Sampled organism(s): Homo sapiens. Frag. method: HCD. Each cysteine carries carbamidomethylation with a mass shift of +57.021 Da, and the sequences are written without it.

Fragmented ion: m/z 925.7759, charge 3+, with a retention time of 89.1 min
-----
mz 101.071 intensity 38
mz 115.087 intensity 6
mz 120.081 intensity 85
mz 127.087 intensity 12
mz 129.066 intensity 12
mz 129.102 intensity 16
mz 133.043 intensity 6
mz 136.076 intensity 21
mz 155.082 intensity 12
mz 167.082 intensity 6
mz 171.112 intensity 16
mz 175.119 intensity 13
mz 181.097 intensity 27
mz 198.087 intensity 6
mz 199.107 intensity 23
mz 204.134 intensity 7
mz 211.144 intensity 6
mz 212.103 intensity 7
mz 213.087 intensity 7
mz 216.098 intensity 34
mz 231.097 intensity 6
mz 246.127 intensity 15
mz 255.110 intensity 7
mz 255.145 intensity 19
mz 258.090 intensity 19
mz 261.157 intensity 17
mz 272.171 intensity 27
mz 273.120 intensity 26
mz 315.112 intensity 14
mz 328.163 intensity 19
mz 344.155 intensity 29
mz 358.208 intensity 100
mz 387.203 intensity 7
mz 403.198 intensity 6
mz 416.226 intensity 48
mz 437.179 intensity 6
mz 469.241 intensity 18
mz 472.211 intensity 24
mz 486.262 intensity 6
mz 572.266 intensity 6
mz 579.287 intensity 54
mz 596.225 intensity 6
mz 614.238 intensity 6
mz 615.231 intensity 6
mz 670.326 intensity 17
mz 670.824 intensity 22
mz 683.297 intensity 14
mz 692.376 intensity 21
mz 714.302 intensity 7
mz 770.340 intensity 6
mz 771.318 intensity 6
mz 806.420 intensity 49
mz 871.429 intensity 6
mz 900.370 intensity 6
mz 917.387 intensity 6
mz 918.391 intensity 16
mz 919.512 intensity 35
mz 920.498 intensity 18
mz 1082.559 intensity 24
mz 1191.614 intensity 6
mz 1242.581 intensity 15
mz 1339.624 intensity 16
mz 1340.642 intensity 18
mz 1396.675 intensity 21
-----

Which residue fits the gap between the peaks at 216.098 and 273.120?
With a residue mass of 57.021, glycine (G) matches the gap of 57.022.

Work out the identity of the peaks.
ion	m/z
immonium F	120.081
int(GP-CO)	127.087
immonium C(cam)	133.043
immonium Y	136.076
int(GP)	155.082
int(PT-CO)	171.112
y1	175.119
int(PT-H2O)	181.097
b2-H2O	198.087
int(PT)	199.107
int(ET-H2O)	213.087
b2	216.098
int(ET)	231.097
b3-H2O	255.110
y2-NH3	255.145
int(PC)	258.090
y2	272.171
b3	273.120
int(GPC)	315.112
int(PTFG)	403.198
y4	416.226
y5	579.287
b6-H2O	614.238
b6-NH3	615.231
y11^2	670.326
y11^2 iso1	670.824
y6	692.376
b7-NH3	714.302
b8-H2O	770.340
b8-NH3	771.318
y7	806.420
y15^2	871.429
b9-H2O	917.387
b9-NH3	918.391
y8	919.512
y9	1082.559
y10	1242.581
y11	1339.624
y12	1396.675

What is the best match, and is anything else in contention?
NTGETEVGFVPTFGPCYLNLYGSPR
Assignment confidence: near certain
Close rivals: none

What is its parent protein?
Myoferlin (MYOF, Q9NZM1), residues 487 to 511.

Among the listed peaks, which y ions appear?
y1, y2, y4, y5, y6, y7, y8, y9, y10, y11, y12 and y15.

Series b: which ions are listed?
b2 and b3.